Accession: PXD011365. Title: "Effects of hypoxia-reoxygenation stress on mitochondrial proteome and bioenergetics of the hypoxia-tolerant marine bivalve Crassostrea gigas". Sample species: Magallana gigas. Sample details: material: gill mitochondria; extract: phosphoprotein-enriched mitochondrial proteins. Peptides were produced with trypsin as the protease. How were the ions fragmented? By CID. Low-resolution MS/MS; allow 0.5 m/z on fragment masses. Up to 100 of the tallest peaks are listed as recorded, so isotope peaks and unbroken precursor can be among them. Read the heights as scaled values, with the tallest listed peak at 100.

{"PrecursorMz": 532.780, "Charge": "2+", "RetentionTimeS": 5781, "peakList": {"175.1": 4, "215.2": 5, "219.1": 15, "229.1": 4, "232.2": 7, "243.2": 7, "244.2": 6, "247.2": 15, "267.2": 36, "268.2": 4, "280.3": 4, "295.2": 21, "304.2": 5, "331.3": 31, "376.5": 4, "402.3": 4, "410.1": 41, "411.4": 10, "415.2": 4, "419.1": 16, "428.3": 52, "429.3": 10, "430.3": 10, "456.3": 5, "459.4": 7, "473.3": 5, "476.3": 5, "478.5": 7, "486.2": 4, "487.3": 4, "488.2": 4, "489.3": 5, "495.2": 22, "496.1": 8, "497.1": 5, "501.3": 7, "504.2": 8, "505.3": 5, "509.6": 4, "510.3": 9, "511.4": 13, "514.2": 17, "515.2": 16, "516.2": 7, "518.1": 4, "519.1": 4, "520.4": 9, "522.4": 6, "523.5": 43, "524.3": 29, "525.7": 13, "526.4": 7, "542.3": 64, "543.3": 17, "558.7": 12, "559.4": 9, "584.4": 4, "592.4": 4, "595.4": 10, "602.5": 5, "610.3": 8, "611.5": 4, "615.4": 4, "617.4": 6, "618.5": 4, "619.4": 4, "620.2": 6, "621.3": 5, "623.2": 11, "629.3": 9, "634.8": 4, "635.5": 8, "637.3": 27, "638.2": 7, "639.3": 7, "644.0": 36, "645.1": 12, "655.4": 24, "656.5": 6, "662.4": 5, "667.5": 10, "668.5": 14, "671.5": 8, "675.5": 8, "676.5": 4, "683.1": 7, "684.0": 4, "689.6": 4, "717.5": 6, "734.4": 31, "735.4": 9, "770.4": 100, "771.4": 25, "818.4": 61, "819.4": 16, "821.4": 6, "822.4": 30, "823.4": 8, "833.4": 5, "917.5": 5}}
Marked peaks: 175.1 = y1 +R | 232.2 = y2 +G | 331.3 = y3 +V | 428.3 = y4 +P | 542.3 = y5 +N | 655.4 = y6 +I | 770.4 = y7 +D | 917.5 = y8 +F | 295.2 = b2 +FF | 410.1 = b3 +D | 637.3 = b5 +IN | 734.4 = b6 +P | 833.4 = b7 +V | 620.2 = b5-NH3 | 267.2 = a2 | 429.3 = y4 13C | 543.3 = y5 13C | 638.2 = b5 13C | 656.5 = y6 13C | 735.4 = b6 13C | 771.4 = y7 13C
Peptide call: FFDINPVGR
Confidence: high, 99%
Modified residues: none; Calculated mass: 1063.5451 Da; Intensity explained: 41%; Bond coverage: 8 of 8; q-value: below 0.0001; Measured neutral mass: 1063.545 Da